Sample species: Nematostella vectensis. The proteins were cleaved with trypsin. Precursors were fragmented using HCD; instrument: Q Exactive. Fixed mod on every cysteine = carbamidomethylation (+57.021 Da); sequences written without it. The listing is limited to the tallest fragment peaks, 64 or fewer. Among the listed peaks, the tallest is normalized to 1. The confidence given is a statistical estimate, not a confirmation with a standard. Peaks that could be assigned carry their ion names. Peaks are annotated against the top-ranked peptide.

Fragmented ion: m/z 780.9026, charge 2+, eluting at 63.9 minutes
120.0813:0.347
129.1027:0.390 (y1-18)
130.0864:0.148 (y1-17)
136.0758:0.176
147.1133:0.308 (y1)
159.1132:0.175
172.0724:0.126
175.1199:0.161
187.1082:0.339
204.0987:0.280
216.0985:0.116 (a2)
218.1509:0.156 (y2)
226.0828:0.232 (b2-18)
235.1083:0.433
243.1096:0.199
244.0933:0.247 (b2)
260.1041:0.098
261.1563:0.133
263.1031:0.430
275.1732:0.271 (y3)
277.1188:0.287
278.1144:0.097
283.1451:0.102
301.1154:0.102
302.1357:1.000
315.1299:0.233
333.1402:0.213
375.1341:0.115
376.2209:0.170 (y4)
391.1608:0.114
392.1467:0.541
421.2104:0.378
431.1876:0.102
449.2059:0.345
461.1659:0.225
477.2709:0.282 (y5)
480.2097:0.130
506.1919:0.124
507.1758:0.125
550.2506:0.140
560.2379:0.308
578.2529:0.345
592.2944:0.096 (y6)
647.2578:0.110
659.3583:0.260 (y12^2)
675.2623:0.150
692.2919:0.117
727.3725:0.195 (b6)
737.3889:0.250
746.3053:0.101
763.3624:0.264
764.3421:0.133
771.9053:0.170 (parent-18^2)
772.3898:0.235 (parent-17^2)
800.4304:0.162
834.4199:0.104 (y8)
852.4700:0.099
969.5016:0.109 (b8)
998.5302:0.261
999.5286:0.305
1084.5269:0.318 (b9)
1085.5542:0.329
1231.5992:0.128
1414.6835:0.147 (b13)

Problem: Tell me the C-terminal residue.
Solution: That is lysine (K).

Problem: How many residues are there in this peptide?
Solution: Length: 14 residues.

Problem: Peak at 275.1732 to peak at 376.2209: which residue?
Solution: The gap is 101.0477, which matches threonine (T), residue mass 101.0477.

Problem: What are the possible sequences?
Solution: NELRVDLEDTTGAK
ID confidence: almost certain

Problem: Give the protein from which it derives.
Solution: Fibrinogen C-terminal domain-containing protein (NEMVEDRAFT_v1g123220, A7SLX6), residues 59 to 72.

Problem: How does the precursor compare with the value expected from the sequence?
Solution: Expected m/z 780.8968; deviation +7.4 ppm.